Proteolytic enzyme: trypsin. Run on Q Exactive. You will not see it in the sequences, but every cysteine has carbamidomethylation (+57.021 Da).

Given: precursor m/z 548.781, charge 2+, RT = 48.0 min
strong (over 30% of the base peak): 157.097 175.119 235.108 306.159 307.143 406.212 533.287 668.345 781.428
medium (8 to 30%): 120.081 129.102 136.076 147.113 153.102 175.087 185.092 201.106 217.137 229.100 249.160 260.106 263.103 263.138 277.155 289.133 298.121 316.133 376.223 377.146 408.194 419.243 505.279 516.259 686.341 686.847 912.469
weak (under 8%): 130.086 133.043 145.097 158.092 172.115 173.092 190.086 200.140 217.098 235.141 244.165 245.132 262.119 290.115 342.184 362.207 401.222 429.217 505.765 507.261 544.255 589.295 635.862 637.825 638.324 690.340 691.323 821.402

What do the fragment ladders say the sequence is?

Precursor m/z 548.781, charge 2+, neutral mass 1095.547 Da.

y series | from C-terminus | start H2O + H+ (19.018):
y1 147.113: +128.095 = K
y2 307.143: +160.030 = C(+57.02)
y3 406.212: +99.069 = V
y4 505.279: +99.067 = V
y5 668.345: +163.066 = Y
y6 781.428: +113.083 = L/I
y7 912.469: +131.041 = M
From the last y ion to the whole peptide (MH+): 184.09 = a gap consistent with P + S

b series, N-terminal end first, starting from the mass of a proton (1.007):
b2 185.092: +184.085 = a gap consistent with P + S
b3 316.133: +131.041 = M
b4 429.217: +113.084 = L/I

Result: [184.085 Da]MLYVVCK, incomplete where a mass is shown. Any L could be I.

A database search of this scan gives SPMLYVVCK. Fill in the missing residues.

184.085: SP, 184.085 by calculation
Whole peptide: calculated 1095.546 Da, measured 1095.547.

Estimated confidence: 99%
Fragment assignments:
- 129.102: y1-H2O
- 130.086: y1-NH3
- 133.043: immonium C(cam)
- 136.076: immonium Y
- 147.113: y1
- 157.097: a2
- 185.092: b2
- 289.133: y2-H2O
- 290.115: y2-NH3
- 298.121: b3-H2O
- 307.143: y2
- 316.133: b3
- 342.184: int PML
- 362.207: int YVV
- 376.223: int LYV
- 401.222: a4
- 406.212: y3
- 408.194: int MLY
- 429.217: b4
- 505.279: y4
- 507.261: int MLYV
- 668.345: y5
- 781.428: y6
- 912.469: y7